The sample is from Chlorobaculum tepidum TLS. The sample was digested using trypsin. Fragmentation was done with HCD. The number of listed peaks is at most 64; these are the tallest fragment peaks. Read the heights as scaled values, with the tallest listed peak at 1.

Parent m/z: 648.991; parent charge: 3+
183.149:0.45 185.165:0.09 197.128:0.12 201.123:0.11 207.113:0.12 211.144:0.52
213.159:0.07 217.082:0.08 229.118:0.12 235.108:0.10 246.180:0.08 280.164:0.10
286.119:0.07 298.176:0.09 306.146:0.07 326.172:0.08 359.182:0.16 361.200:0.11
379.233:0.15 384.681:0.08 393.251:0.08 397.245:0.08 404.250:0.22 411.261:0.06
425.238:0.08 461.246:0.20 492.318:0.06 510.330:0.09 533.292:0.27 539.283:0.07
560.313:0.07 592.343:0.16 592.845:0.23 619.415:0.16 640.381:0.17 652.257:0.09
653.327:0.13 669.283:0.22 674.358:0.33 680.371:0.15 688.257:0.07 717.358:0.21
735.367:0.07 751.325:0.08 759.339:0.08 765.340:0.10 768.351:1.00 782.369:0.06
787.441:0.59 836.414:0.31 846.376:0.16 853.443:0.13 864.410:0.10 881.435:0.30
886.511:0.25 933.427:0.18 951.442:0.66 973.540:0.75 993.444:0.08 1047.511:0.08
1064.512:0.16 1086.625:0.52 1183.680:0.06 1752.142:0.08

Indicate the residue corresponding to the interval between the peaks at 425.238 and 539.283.
gap=114.045; residue=asparagine (N); residue mass=114.043

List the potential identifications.
VPLDNNDLIDTW(ox)EGTVK, very likely, 90%

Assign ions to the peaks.
768.351 (b7), 951.442 (y8), 836.414 (y7), 881.435 (b8), 533.292 (y5), 669.283 (int PLDNND), 404.250 (y4), 717.358 (y6-18), 933.427 (y8-18), 359.182 (y6-18^2), 653.327 (b6), 853.443 (a8), 197.128 (b2), 864.410 (b8-17), 751.325 (b7-17), 397.245 (a4), 425.238 (b4), 326.172 (int PLD), 246.180 (y2), 735.367 (y6), 539.283 (b5)

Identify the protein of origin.
Bacteriochlorophyll a protein (fmoA, Q46393), residues 152 to 168.

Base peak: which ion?
The signal at m/z 768.351 is annotated b7: the first 7 residues (VPLDNND), charge 1+.

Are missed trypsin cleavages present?
Count: 0.

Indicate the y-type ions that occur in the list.
y2, y4, y5, y6, y7 and y8.